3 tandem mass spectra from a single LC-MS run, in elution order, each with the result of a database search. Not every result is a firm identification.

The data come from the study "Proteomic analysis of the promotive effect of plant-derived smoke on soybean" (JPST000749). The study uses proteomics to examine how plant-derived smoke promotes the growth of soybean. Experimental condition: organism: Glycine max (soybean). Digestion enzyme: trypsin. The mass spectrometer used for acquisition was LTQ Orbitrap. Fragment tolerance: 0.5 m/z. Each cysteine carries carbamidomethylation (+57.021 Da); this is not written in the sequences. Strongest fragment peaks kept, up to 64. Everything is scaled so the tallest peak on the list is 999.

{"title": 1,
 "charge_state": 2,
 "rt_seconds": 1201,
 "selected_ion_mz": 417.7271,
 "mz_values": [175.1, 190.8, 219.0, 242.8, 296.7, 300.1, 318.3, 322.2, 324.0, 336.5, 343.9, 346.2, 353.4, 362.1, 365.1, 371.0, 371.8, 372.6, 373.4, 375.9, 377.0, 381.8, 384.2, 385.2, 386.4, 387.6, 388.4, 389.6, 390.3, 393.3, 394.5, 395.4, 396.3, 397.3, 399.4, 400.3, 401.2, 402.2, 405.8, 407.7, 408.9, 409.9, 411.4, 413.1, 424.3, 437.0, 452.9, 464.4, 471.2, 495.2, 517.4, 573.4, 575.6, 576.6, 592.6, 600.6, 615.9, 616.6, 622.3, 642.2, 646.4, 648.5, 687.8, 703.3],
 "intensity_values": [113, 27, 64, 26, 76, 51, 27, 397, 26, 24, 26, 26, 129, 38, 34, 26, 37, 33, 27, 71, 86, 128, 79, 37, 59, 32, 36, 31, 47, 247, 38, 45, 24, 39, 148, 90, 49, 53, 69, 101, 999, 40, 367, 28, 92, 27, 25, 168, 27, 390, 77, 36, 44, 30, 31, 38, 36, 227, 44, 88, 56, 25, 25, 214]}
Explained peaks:
175.1 y1
322.2 y2
393.3 y3
464.4 y4
424.3 b4-18
495.2 b5-18
353.4 b3-18 or y6(2+)
408.9 precursor-18(2+)
394.5 y3 iso1
Possible identities:
* EIQAAFR: favoured, 75%
* something else: outside chance, 25%

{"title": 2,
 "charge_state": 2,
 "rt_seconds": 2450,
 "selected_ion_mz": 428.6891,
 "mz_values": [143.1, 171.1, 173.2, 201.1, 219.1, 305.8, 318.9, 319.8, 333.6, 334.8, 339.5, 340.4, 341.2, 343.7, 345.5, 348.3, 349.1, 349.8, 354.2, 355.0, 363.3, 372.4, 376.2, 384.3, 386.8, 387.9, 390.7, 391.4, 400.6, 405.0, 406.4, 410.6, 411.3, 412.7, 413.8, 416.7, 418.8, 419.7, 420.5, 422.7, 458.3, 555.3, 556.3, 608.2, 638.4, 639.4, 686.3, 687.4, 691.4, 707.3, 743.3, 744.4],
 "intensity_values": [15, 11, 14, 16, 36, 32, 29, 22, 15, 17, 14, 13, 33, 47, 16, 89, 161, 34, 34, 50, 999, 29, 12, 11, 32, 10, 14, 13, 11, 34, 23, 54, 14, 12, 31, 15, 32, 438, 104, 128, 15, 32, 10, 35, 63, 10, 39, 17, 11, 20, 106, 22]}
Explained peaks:
349.1 y3
638.4 y6
363.3 y7(2+)
219.1 b2
707.3 y7-18
419.7 precursor-18(2+)
639.4 y6 iso1
Possible identities:
* MSSMAMAK: favoured, 65%
* something else: outside chance, 35%

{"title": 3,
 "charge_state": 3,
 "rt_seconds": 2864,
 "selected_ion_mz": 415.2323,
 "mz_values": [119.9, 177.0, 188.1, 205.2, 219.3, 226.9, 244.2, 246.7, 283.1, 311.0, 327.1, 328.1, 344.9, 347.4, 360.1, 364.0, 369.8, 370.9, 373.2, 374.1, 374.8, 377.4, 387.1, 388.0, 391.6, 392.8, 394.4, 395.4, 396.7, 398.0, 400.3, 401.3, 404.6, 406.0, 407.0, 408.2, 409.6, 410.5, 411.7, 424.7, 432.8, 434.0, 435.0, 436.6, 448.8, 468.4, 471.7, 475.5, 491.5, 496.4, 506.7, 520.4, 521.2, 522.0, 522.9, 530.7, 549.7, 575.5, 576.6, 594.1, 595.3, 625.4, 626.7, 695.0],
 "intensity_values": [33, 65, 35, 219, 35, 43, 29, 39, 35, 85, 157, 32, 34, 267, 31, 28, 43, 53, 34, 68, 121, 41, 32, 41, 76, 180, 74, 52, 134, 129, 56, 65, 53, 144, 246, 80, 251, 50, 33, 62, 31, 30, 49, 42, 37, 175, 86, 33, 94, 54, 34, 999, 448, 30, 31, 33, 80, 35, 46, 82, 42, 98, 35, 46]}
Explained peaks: none
Possible identities: unassigned